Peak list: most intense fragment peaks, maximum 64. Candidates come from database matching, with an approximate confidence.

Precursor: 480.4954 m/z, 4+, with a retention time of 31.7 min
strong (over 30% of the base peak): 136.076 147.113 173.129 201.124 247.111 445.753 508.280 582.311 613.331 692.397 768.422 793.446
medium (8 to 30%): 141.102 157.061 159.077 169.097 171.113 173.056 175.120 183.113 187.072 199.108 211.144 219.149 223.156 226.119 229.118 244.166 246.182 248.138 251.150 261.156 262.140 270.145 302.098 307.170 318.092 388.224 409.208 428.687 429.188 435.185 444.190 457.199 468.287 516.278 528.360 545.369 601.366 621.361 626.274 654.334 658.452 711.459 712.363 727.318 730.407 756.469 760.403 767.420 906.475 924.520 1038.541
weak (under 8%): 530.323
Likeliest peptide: unknown

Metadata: The protein sample was treated with trypsin for digestion. Note that fragmentation was by HCD.